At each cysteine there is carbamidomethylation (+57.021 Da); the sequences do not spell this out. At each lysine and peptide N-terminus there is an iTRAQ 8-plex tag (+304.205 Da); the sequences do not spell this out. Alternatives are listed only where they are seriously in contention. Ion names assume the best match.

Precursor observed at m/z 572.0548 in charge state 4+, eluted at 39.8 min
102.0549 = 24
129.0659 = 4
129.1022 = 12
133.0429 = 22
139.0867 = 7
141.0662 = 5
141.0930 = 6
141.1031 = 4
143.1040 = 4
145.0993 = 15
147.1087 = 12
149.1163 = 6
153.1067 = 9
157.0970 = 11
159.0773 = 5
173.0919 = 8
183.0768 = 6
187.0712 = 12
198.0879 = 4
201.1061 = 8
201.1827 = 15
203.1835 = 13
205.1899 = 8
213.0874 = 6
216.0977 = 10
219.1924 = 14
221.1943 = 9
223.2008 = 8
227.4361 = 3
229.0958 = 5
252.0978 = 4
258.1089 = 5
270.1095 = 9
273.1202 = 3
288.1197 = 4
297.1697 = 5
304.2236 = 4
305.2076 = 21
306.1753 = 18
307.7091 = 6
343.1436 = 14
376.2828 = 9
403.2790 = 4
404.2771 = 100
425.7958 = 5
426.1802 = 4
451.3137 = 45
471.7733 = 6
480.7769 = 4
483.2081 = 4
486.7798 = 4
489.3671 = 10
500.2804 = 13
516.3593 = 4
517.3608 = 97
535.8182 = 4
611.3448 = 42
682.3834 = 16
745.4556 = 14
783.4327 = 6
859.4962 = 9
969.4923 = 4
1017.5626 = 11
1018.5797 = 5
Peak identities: Imm-E 102.0549; int AG 129.0659; int GV-CO 129.1022; Imm-C(cam) 133.0429; int TG-H2O 141.0662; int GV 157.0970; int TG 159.0773; int TA 173.0919; int GE 187.0712; int NT-H2O 198.0879; int NT 216.0977; int EAG 258.1089; int NTG 273.1202; int GET 288.1197; y(2)^2+ 306.1753; int PMN 343.1436; a(1) 376.2828; b(1) 404.2771; y(1) 451.3137; a(2) 489.3671; b(2) 517.3608; y(2) 611.3448; y(3) 682.3834; b(4) 745.4556; y(4) 783.4327; b(5) 859.4962; y(6) 969.4923; b(7) 1017.5626
Candidates:
- VLPMNTGVEAGETACK (confidence 0.99)
PTMs: only the fixed ones; Chemical formula: C83[13C]14H165N25[15N]2O31S2; Calculated monoisotopic mass: 2284.2017 Da; Precursor error: -5.1 ppm; Bond coverage: 10 of 15; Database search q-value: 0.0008; Precursor neutral mass: 2284.190 Da; Order not fixed by the main ion series: P3-M4, T6-G7, V8-A10, G11-E12

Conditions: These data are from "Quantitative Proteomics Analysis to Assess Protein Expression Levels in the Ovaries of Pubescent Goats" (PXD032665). Sample species: Capra hircus. Recorded for this sample: strain: Anhui white goat; material: ovary; itraq mix: prepubertal and pubertal ovaries. The proteins underwent trypsin digestion. Analysis was carried out on Q Exactive HF.